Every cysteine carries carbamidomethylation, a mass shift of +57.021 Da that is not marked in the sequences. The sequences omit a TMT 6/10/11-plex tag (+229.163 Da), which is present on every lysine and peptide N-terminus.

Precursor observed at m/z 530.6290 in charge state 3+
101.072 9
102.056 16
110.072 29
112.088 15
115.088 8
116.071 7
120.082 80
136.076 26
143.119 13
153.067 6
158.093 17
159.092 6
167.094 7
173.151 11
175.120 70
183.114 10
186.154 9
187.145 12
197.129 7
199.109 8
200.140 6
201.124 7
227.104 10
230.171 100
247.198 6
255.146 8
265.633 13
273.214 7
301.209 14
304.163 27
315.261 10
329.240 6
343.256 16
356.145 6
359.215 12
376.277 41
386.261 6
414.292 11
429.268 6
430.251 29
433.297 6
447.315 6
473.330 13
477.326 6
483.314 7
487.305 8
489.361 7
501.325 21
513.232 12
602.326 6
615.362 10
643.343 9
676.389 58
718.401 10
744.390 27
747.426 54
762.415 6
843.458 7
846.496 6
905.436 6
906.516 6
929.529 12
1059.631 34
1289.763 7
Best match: EAVFAVTIPEER (very strong)
Mods: only the fixed ones
Molecular formula: C69[13C]4H117N16[15N]O22
Calculated mass: 1588.8664 Da
Matched intensity: 60%
Bonds covered: 9 of 11
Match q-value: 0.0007
From protein: L-threonine dehydratase (ilvA, Q0KEJ4)
Protein positions: 337-348
Precursor neutral mass: 1588.865 Da
Ion assignments:
- 102.056: immonium E
- 112.088: immonium R-NH3
- 120.082: immonium F
- 158.093: y1-NH3
- 175.120: y1
- 183.114: internal VT-H2O
- 199.109: internal PE-CO
- 201.124: internal VT
- 227.104: internal PE
- 230.171: intact tag
- 265.633: y4²⁺
- 304.163: y2
- 356.145: internal PEE
- 359.215: b1
- 430.251: b2
- 501.325: a3
- 513.232: y4-NH3
- 643.343: y5
- 676.389: b4
- 744.390: y6
- 747.426: b5
- 843.458: y7
- 846.496: b6
- 929.529: b7-H2O

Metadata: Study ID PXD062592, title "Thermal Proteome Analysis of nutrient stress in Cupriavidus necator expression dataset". This sample is of Cupriavidus necator H16 origin. Recorded for this sample: strain: H16; material: cells. The protein sample was treated with trypsin for digestion. MS instrument: Q Exactive. Where isotope peaks gave a fragment's charge, it was converted to its singly charged m/z.